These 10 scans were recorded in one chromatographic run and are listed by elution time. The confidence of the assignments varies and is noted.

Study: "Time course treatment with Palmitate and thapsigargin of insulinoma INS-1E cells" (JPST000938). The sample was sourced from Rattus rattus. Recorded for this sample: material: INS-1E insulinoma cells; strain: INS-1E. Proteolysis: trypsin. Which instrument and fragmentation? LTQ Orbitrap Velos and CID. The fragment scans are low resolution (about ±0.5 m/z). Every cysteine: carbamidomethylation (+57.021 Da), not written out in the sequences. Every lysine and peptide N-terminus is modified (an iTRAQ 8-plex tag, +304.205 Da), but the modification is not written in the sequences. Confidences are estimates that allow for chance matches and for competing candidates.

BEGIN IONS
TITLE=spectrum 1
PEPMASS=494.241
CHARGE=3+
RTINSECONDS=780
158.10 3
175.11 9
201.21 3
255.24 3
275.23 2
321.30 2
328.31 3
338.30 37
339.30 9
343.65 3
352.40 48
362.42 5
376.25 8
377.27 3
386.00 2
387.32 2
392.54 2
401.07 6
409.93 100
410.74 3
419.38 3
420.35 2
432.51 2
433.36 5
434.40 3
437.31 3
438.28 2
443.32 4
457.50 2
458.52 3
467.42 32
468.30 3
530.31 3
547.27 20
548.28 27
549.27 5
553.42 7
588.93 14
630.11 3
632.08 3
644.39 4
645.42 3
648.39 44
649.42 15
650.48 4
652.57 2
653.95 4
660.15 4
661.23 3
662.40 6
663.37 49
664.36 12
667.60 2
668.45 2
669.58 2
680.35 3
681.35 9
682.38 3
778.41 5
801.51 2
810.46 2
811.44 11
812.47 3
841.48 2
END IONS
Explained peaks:
y1-NH3 158.10
y1 175.11
y5++ 352.40
b1 362.42
y2-NH3 376.25
y2-NH3 13C 377.27
y6++ 409.93
b2 433.36
y7++ 467.42
y4 547.27
b3 548.28
b3 13C 549.27
b4 663.37
b4 13C 664.36
b5 778.41
Proposed peptide: GADDDRGPW(+31.99)R
Probability: 0.85
Modified residues: dioxidation on W9; Cleavages seen: 7 of 9; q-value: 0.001; Protein: Eukaryotic translation initiation factor 3 subunit A (Eif3a, Q1JU68); Protein positions: 1112-1121

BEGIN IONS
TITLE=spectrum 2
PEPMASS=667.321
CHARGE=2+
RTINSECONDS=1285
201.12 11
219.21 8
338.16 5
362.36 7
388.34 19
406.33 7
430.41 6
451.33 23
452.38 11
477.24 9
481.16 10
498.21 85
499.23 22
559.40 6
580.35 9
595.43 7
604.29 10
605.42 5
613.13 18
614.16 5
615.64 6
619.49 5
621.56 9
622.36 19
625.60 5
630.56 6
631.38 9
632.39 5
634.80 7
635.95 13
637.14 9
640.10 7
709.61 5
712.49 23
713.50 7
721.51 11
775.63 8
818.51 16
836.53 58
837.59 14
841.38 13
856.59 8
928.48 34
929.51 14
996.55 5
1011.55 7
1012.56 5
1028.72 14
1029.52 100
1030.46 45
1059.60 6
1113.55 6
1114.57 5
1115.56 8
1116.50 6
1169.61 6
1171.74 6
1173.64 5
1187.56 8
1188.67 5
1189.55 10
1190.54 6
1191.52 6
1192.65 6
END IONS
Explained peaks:
y2 338.16
b1 406.33
y3-NH3 481.16
y3 498.21
y3 13C 499.23
b3-H2O 604.29
b3-H2O 13C 605.42
b3 622.36
y5 712.49
y5 13C 713.50
b4 721.51
b5-H2O 818.51
b5 836.53
b5 13C 837.59
y6 841.38
y7 928.48
y7 13C 929.51
b6 996.55
Proposed peptide: TSEVN(+0.98)CYR
Probability: 0.99
Modified residues: deamidation on N5; Cleavages seen: 6 of 7; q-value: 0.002

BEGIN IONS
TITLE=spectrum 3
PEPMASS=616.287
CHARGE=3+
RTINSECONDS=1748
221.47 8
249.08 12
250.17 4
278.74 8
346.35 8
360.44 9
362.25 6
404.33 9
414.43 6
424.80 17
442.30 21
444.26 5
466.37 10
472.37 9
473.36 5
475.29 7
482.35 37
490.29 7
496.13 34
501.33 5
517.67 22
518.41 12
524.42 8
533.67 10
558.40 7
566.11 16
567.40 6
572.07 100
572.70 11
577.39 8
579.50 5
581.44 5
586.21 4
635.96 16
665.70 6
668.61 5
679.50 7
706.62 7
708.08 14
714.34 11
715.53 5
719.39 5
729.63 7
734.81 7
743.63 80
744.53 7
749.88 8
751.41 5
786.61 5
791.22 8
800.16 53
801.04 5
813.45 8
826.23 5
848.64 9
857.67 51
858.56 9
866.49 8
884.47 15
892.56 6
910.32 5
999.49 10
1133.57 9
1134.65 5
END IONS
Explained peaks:
y2 249.08
b3++ 278.74
b4++ 360.44
y3 362.25
b5++ 424.80
b1 442.30
b11+++ or y5-H2O 472.37
b6++ 482.35
y5 490.29
b12+++ 496.13
b7++ 517.67
b13+++ 533.67
b8-H2O++ 558.40
b8++ 567.40
b14+++ 572.07
y6 577.39
b9++ 635.96
b10++ 679.50
b11++ 708.08
y7 714.34
y7 13C 715.53
b4 719.39
b12++ 743.63
b13++ 800.16
y8 813.45
b14-H2O++ or b5 848.64
b14++ 857.67
y9-H2O 866.49
y9 884.47
y10 999.49
b8 1133.57
b8 13C 1134.65
Proposed peptide: HGGYEN(+0.98)AVHSGALDD
Probability: 0.99
Modified residues: deamidation on N6; Cleavages seen: 13 of 14; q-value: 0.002; Protein: T-complex protein 1 subunit alpha (Tcp1, P28480); Protein positions: 542-556

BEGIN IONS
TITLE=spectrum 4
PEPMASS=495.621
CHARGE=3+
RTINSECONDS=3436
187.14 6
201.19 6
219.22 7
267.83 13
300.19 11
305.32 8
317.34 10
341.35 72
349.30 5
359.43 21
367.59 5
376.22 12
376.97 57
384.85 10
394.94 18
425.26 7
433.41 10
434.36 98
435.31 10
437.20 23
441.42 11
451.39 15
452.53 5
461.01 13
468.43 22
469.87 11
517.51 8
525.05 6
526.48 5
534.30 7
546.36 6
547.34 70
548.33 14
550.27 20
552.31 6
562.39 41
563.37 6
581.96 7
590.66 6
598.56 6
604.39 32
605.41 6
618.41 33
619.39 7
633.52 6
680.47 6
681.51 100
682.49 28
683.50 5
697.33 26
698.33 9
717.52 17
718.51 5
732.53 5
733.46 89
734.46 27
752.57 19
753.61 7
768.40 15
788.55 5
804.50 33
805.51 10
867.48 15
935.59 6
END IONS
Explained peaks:
y2++ 267.83
y3++ 341.35
y4++ 376.97
y5-H2O++ 425.26
y1-H2O 433.41
y5++ or b1 434.36
y1 451.39
y1 13C 452.53
y6-H2O++ 461.01
y6++ 469.87
y7++ 526.48
y2 534.30
b2 547.34
b2 13C 548.33
b3 618.41
b3 13C 619.39
y3 681.51
y3 13C 682.49
b4 733.46
b4 13C 734.46
y4 752.57
y4 13C 753.61
b5 804.50
b5 13C 805.51
y5 867.48
Proposed peptide: EIADAFT(-18.01)K
Probability: 0.90
Modified residues: dehydration on T7; Cleavages seen: 7 of 7; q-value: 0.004; Protein: 4-trimethylaminobutyraldehyde dehydrogenase (Aldh9a1, Q9JLJ3); Protein positions: 299-306

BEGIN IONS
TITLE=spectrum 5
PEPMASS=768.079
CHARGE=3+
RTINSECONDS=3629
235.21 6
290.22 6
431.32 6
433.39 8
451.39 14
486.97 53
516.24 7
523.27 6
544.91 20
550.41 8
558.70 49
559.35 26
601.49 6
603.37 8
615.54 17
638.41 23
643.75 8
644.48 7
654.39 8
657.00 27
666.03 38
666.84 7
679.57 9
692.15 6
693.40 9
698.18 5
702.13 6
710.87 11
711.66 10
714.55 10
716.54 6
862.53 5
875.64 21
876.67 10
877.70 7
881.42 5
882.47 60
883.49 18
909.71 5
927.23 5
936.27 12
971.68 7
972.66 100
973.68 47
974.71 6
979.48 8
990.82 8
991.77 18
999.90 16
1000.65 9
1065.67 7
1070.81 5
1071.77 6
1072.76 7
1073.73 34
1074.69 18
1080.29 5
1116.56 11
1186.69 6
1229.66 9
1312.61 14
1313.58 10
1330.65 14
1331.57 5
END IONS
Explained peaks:
y1-H2O 433.39
y1 451.39
y6++ 486.97
b1 523.27
y2 550.41
b6++ 558.70
b7++ 615.54
b2 638.41
b8-H2O++ 657.00
b8++ 666.03
y3 679.57
y10-H2O++ 702.13
y10++ 710.87
b9++ 714.55
y5 875.64
y5 13C 876.67
b4 882.47
b4 13C 883.49
y6 972.66
y6 13C 973.68
b5 979.48
y7 1073.73
y7 13C 1074.69
b6 1116.56
y8 1186.69
b7 1229.66
b8 1330.65
b8 13C 1331.57
Proposed peptide: W(+31.99)DDEPHITPPVEVK
Probability: 0.90
Modified residues: dioxidation on W1; Cleavages seen: 11 of 13; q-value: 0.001

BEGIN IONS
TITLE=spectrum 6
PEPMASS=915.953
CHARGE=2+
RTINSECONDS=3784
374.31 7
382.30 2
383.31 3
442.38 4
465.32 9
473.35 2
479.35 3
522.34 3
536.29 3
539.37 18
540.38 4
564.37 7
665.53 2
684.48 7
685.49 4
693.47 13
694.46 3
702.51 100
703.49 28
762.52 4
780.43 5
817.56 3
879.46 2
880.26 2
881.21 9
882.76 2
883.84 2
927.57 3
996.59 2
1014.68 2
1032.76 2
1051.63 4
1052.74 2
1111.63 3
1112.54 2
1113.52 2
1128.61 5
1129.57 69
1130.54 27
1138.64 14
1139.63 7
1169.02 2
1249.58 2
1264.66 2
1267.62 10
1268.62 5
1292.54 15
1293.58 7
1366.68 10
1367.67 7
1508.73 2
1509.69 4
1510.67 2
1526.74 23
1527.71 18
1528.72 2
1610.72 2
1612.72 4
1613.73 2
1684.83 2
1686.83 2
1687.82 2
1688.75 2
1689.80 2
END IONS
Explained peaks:
y4 442.38
b1 465.32
y5-NH3 522.34
a2 536.29
y5 539.37
y5 13C 540.38
b2 564.37
b3 693.47
b3 13C 694.46
y6 702.51
y6 13C 703.49
b4-H2O 762.52
b4 780.43
y7 817.56
b5 927.57
b6-H2O 996.59
y9 1051.63
y9 13C 1052.74
b7-H2O 1111.63
b7 1129.57
b7 13C 1130.54
y10 1138.64
y10 13C 1139.63
a8 1264.66
y11 1267.62
y11 13C 1268.62
b8 1292.54
b8 13C 1293.58
y12 1366.68
y12 13C 1367.67
Proposed peptide: CVESFSDYPPLGR
Probability: 0.99
Modified residues: only the fixed ones; Cleavages seen: 9 of 12; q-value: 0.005

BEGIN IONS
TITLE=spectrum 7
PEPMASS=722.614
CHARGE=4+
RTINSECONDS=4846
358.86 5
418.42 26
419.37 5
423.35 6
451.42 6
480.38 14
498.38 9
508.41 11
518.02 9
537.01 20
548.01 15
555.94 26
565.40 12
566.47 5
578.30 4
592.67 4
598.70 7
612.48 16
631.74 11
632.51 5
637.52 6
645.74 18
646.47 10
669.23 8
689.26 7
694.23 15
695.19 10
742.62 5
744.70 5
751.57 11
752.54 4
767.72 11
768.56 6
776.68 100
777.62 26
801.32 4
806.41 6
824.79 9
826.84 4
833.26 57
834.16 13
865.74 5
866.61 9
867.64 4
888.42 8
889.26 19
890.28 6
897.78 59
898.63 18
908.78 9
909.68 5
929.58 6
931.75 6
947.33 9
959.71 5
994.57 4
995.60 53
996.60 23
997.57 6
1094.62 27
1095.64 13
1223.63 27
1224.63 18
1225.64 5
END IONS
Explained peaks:
y4++ 358.86
b1 418.42
b1 13C 419.37
y5++ 423.35
y1 451.42
y6++ 480.38
b6++ 498.38
y2 508.41
y10+++ 518.02
y7++ 537.01
b7++ 548.01
y11+++ 555.94
b2 565.40
b2 13C 566.47
b8++ 612.48
y13+++ 631.74
b10++ 742.62
b4 751.57
b4 13C 752.54
y10++ 776.68
y11++ 833.26
b5 866.61
b5 13C 867.64
y12++ 897.78
b12++ 908.78
y13++ 947.33
y6 959.71
b6 995.60
b6 13C 996.60
b7 1094.62
b7 13C 1095.64
b8 1223.63
b8 13C 1224.63
Proposed peptide: IFGEDEVELM(+15.99)NW(+31.99)LNEAHGK
Probability: 0.85
Modified residues: oxidation on M10 and dioxidation on W12; Cleavages seen: 15 of 18; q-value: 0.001; Protein: Dystonin (Dst, A0A8I5ZQD4); Protein positions: 5707-5725

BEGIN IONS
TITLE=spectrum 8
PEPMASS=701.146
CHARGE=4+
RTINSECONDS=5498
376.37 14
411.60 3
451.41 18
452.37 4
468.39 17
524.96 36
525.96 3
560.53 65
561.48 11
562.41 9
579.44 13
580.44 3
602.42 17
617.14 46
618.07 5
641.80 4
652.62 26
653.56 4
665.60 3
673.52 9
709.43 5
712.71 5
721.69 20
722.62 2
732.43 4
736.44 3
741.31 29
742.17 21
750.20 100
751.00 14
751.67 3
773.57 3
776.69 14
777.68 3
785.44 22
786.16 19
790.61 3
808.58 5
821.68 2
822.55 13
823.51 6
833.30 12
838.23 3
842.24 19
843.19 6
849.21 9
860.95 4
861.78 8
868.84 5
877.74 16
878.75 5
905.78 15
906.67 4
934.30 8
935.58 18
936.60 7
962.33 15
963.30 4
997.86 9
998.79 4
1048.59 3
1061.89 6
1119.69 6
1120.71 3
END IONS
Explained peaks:
y1 451.41
b7++ 524.96
b8++ 560.53
y2 579.44
y2 13C 580.44
b9++ 617.14
b10++ 652.62
y10++ 721.69
y11++ 750.20
b13++ 773.57
y12-H2O++ 776.69
y12++ 785.44
y4-H2O 790.61
y4 808.58
b5 822.55
b5 13C 823.51
y13++ 842.24
b14++ 849.21
y14++ 877.74
b15++ 905.78
y15++ 934.30
b6 935.58
b6 13C 936.60
b16++ 962.33
b17++ 997.86
b7 1048.59
b18++ 1061.89
b8 1119.69
b8 13C 1120.71
Proposed peptide: M(+15.99)ADAIILAIAGGQELLAQTQK, carrying a sodium ion in place of a proton (+21.982 Da) at an undetermined site
Probability: 0.90
Protein: Protein transport protein Sec31A (Sec31a, Q9Z2Q1); Protein positions: 595-615

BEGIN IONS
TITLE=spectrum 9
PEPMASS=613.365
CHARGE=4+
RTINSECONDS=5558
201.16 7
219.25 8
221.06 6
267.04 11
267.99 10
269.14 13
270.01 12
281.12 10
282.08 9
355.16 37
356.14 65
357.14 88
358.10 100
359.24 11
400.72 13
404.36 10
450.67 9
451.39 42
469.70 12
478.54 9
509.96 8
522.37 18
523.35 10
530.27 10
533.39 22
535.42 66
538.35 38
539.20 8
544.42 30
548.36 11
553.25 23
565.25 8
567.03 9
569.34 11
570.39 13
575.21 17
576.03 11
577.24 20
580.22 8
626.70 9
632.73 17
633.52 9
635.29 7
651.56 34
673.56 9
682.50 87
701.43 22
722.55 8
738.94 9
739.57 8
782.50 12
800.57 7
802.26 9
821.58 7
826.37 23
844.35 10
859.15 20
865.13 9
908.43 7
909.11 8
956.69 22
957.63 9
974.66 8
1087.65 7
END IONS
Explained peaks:
b1 404.36
y1 451.39
b2 533.39
y2 538.35
y2 13C 539.20
b10++ 651.56
y10++ 682.50
b4 701.43
y4 722.55
y11++ 738.94
y12++ or b5-H2O 782.50
b5 800.57
y5 821.58
y13++ 826.37
b14++ 865.13
b7 974.66
b8 1087.65
Proposed peptide: VEPAVSSIVN(+0.98)SIQVLASK
Probability: 0.90
Modified residues: deamidation on N10; Cleavages seen: 11 of 17; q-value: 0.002

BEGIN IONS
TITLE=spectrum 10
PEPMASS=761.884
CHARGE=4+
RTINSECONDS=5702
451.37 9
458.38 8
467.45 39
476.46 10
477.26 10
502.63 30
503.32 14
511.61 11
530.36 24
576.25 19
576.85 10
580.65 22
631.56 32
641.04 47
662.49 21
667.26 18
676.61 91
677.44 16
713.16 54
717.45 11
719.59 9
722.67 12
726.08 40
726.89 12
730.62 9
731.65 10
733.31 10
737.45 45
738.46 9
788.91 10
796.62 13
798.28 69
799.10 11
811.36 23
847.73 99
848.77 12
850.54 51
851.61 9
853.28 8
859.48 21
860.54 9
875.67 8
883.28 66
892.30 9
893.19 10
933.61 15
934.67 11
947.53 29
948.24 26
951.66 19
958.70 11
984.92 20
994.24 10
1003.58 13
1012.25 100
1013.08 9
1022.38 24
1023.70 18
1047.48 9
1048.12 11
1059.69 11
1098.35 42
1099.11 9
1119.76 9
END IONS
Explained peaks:
b2 477.26
y10++ 631.56
b9++ 641.04
y11++ 713.16
b4 737.45
b4 13C 738.46
y13++ 798.28
y14++ 847.73
b5 850.54
b5 13C 851.61
y6 859.48
y6 13C 860.54
y15++ 883.28
b6-H2O 933.61
b6-H2O 13C 934.67
y16++ 947.53
b6 951.66
y17++ 1012.25
y18++ 1047.48
y8 1059.69
y19++ 1098.35
Proposed peptide: DGPYITAEEAVAVYTTTVHW(+31.99)LESR
Probability: 0.80